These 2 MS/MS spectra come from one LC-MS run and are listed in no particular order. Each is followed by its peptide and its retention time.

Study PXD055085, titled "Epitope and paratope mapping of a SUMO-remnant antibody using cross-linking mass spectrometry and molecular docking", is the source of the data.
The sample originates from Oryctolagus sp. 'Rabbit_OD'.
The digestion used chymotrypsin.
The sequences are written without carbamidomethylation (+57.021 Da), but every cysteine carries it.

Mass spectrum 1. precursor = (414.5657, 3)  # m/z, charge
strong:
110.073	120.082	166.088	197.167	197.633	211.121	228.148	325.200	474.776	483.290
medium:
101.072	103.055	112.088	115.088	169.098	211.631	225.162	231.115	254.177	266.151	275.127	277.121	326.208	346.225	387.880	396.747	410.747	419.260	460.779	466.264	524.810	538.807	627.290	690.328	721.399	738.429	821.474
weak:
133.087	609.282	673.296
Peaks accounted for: 166.09 = y1 +F; 228.15 = b2 +AR; 325.20 = b3 +P; 211.63 = b4++ +P; 346.23 = b6++ +LR; 410.75 = b7++ +E; 474.78 = b8++ +Q; 538.81 = b9++ +Q; 277.12 = y2-NH3; 690.33 = y5-NH3; 211.12 = b2-NH3; 466.26 = b8-NH3++; 101.07 = imm(Q); 112.09 = imm(R-NH3); 120.08 = imm(F)
Likeliest peptide: ARPPLREQQF (0.99)
Retention time: 49.5 min

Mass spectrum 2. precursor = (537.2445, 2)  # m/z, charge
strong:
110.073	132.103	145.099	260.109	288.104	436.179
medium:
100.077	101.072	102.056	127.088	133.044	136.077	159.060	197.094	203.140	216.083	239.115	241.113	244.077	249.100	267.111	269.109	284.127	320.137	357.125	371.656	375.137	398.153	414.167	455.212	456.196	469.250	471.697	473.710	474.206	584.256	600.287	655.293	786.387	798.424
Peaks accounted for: 132.10 = y1 +L; 203.14 = y2 +A; 600.29 = y5 +MHE; 786.39 = y7 +SV; 473.71 = y8++ +C; 288.10 = b2 +[+26.0157]-TC; 375.14 = b3 +S; 474.21 = b4 +V; 371.66 = b6++ +MH; 436.18 = b7++ +E; 471.70 = b8++ +A; 357.13 = b3-H2O; 456.20 = b4-H2O; 100.08 = a1; 260.11 = a2; 239.12 = internal HE-CO; 241.11 = internal MH-CO; 249.10 = internal HE-H2O; 267.11 = internal HE; 269.11 = internal MH; 398.15 = internal MHE; 455.21 = internal SVMH; 102.06 = imm(E); 110.07 = imm(H); 133.04 = imm(C(cam))
Likeliest peptide: [+26.0157]-TCSVMHEAL (0.90)
Retention time: 62.1 min